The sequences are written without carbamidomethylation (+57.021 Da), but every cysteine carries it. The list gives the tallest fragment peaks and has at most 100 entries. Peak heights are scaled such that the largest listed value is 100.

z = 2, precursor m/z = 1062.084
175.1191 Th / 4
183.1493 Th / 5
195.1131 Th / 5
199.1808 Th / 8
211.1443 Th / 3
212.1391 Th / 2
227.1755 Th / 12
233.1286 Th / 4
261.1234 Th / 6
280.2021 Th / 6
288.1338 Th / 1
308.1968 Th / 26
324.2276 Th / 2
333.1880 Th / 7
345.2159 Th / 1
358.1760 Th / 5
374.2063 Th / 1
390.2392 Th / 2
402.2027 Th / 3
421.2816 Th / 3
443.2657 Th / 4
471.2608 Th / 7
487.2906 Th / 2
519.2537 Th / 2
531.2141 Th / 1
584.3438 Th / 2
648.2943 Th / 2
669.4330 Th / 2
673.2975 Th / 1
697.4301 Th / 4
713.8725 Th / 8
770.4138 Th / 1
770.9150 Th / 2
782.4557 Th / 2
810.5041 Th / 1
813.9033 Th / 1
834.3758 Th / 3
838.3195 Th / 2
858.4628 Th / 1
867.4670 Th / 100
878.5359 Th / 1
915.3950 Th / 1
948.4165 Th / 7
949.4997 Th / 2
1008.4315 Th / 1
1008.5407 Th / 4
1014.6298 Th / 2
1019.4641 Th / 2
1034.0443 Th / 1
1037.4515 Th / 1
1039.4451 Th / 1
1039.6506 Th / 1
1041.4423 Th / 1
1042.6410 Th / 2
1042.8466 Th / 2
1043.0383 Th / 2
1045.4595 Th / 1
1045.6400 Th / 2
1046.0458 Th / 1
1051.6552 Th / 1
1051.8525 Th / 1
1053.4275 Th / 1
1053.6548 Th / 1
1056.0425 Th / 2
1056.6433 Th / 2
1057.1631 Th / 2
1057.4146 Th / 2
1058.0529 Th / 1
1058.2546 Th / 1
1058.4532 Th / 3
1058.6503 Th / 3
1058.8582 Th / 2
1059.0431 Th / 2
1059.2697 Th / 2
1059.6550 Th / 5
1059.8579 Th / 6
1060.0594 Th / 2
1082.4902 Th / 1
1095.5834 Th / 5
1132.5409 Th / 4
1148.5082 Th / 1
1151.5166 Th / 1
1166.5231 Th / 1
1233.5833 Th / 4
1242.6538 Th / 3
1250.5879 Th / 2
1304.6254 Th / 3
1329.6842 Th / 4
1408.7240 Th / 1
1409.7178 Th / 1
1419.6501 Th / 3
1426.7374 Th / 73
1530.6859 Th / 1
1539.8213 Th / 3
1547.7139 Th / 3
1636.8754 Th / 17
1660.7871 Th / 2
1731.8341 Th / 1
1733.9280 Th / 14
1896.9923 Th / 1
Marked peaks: [(175.1191, "y1 +R"), (782.4557, "y6"), (1095.5834, "y9 +SPE"), (1242.6538, "y10 +F"), (1329.6842, "y11 +S"), (1426.7374, "y12 +P"), (713.8725, "y12 2+"), (1539.8213, "y13 +I"), (770.4138, "y13 2+"), (1636.8754, "y14 +P"), (1733.9280, "y15 +P"), (867.4670, "y15 2+"), (1896.9923, "y16 +Y"), (227.1755, "b2 +II"), (390.2392, "b3 +Y"), (487.2906, "b4 +P"), (584.3438, "b5 +P"), (697.4301, "b6 +I"), (1408.7240, "y12-H2O"), (1409.7178, "y12-NH3"), (858.4628, "y15-H2O 2+"), (199.1808, "a2"), (669.4330, "a6"), (183.1493, "int PI-CO"), (195.1131, "int PP"), (211.1443, "int PI"), (233.1286, "int YP-CO"), (261.1234, "int YP"), (308.1968, "int PPI"), (358.1760, "int YPP"), (374.2063, "int IYP"), (471.2608, "int IYPP"), (770.9150, "y13 2+ isotope")]
Leading candidate: IIYPPIPSFSPELFAYLR, 99%
Modifications: none
Matched intensity: 69%
Cleavages seen: 10 of 17
Source protein: Peptide chain release factor 3 (prfC, P73473)
Protein positions: 399-416
Taxon: Synechocystis sp.
Observed mass: 2122.153 Da

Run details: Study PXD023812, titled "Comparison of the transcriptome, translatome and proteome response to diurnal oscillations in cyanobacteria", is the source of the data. Organism: Synechocystis sp. PCC 6803 substr. GT-I. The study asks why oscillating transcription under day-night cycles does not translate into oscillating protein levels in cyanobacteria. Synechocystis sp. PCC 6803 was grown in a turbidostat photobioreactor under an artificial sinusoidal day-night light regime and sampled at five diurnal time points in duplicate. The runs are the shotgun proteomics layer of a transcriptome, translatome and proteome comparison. Recorded for this sample: strain: PCC 6803 substrain GT-I; material: cells; medium: BG-11; setting: turbidostat photobioreactor, artificial day-night light regime, 7% CO2. The digesting enzyme was trypsin. Mass spectrometer: Q Exactive HF. Fragmentation method: HCD.